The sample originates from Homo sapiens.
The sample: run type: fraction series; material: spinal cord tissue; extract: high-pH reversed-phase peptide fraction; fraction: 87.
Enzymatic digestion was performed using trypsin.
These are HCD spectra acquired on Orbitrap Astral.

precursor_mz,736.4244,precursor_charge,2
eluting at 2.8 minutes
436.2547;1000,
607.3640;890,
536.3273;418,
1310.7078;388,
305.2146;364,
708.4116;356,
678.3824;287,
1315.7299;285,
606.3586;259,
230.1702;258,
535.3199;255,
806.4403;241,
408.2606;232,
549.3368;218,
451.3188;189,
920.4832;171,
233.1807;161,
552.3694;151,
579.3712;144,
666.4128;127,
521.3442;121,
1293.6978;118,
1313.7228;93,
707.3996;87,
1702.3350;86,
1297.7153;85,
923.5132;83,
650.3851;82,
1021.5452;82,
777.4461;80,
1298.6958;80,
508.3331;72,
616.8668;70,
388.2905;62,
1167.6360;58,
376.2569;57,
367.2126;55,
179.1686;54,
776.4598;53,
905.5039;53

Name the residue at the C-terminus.
K, that is, lysine.

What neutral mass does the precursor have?
By the relation M = (m/z − 1.00728) × 2, M is 1470.834 Da.

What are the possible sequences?
[+304.2071]-MIEQNTK[+304.2071] [near certain]

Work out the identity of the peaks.
| m/z | ion |
|---|---|
| 451.32 | y1 +K[+304.2071] |
| 552.37 | y2 +T |
| 666.41 | y3 +N |
| 923.51 | y5 +EQ |
| 436.25 | b1 +[+304.2071]-M |
| 549.34 | b2 +I |
| 678.38 | b3 +E |
| 806.44 | b4 +Q |
| 920.48 | b5 +N |
| 776.46 | y4-H2O |
| 777.45 | y4-NH3 |
| 905.50 | y5-H2O |
| 408.26 | a1 |
| 521.34 | a2 |
| 650.39 | a3 |
| 305.21 | cleaved tag |